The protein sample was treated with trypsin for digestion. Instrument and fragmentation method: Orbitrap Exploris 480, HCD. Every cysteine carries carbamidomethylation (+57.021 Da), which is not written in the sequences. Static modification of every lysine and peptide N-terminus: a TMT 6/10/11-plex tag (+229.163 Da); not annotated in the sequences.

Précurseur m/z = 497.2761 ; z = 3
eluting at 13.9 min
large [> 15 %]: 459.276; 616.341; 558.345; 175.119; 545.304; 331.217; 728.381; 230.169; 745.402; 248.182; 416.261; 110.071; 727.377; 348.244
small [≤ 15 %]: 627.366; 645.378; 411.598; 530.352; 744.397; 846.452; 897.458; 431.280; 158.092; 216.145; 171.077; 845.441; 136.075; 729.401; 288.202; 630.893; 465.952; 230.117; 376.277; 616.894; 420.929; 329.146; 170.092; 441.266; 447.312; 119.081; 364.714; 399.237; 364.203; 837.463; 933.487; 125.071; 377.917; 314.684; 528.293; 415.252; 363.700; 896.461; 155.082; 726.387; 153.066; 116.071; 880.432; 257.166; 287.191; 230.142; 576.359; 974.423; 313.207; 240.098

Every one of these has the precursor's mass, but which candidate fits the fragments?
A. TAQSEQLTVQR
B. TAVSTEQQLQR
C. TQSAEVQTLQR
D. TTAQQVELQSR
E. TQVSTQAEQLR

Option E.

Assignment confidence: 0.99
Peaks accounted for:
175.119	y1
288.202	y2
416.261	y3
545.304	y4
616.341	y5
744.397	y6
845.441	y7
331.217	b1
459.276	b2
558.345	b3
645.378	b4
158.092	y1-NH3
399.237	y3-NH3
726.387	y6-H2O
727.377	y6-NH3
363.700	y6-H2O^2
441.266	b2-H2O
627.366	b4-H2O
729.401	b5-NH3
431.280	a2
530.352	a3
329.146	internal QAE
230.169	whole tag